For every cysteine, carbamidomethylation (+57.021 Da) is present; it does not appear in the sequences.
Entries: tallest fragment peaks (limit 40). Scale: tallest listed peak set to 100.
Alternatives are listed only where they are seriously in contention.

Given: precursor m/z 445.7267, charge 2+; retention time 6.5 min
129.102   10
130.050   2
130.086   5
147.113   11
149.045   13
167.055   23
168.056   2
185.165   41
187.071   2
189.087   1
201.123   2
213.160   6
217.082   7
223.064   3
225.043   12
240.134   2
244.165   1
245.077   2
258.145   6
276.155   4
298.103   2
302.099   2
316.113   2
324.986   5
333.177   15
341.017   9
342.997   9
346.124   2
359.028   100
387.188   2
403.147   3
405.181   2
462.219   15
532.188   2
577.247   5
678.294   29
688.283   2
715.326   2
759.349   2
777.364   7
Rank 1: LVTDEGEK (0.99)
Elemental formula: C37H63N9O16
Monoisotopic mass: 889.4393 Da
Error: -0.5 ppm
Matched intensity: 45%
Cleavages seen: 7 of 7
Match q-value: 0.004
Observed mass: 889.439 Da
Order taken from the database: none
Ions assigned:
y(1)-H2O	129.10
y(1)-NH3	130.09
y(1)	147.11
a(2)	185.17
b(2)	213.16
y(2)-H2O	258.15
y(2)	276.16
int(EGE-H2O)	298.10
int(DEG)	302.10
int(EGE)	316.11
y(3)	333.18
int(TDE)	346.12
int(TDEG)	403.15
y(4)	462.22
y(5)	577.25
y(6)	678.29
y(7)-H2O	759.35
y(7)	777.36

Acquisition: The protease used was trypsin. Instrument: Q Exactive HF (fragmentation by HCD).